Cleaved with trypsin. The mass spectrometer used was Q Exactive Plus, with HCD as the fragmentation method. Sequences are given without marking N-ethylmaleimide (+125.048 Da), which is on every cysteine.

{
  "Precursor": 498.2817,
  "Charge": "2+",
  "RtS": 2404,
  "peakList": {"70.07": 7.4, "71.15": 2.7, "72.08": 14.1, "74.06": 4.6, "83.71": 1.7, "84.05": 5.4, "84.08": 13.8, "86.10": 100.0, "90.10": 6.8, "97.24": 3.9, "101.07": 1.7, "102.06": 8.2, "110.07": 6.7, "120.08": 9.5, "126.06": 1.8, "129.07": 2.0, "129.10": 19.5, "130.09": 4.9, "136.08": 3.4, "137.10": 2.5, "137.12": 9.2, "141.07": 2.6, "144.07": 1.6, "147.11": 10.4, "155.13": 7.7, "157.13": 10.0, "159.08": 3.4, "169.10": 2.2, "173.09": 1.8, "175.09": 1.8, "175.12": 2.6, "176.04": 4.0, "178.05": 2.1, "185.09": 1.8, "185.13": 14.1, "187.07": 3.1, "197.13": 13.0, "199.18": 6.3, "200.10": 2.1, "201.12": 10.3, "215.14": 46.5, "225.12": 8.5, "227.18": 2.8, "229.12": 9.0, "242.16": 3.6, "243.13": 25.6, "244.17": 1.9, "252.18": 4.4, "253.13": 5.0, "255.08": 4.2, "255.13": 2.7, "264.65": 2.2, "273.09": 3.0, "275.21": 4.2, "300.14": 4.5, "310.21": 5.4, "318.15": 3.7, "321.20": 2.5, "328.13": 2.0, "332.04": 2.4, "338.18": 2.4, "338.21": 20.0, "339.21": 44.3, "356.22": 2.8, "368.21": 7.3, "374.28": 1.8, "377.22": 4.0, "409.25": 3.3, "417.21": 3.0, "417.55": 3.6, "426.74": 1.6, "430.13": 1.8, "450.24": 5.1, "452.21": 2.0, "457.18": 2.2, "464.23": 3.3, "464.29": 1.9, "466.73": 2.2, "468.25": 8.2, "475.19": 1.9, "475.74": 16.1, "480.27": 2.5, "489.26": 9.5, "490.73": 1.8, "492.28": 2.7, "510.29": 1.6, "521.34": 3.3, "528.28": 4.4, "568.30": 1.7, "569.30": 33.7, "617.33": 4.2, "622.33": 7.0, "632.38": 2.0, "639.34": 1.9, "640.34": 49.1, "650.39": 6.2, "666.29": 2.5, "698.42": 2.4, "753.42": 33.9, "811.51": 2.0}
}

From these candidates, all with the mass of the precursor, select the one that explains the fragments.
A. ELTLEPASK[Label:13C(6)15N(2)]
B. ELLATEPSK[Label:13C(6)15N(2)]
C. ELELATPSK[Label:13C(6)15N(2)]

Candidate B, ELLATEPSK[Label:13C(6)15N(2)]. How many b and y ions match? 5 for A, 10 for B and 6 for C.

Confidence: secure
Interpreted peaks: 155.13 y1 +K[Label:13C(6)15N(2)] | 242.16 y2 +S | 339.21 y3 +P | 468.25 y4 +E | 569.30 y5 +T | 640.34 y6 +A | 753.42 y7 +L | 377.22 y7^2+ | 243.13 b2 +EL | 356.22 b3 +L | 137.12 y1-H2O | 321.20 y3-H2O | 450.24 y4-H2O | 622.33 y6-H2O | 368.21 y7-H2O^2+ | 225.12 b2-H2O | 338.21 b3-H2O | 409.25 b4-H2O | 510.29 b5-H2O | 639.34 b6-H2O | 102.06 a1 | 215.14 a2 | 157.13 int. LA-CO | 173.09 int. AT | 185.09 int. PS | 185.13 int. LA | 199.18 int. LL-CO | 227.18 int. LL | 70.07 Imm-P | 74.06 Imm-T | 84.05 Imm-E-H2O | 86.10 Imm-L/I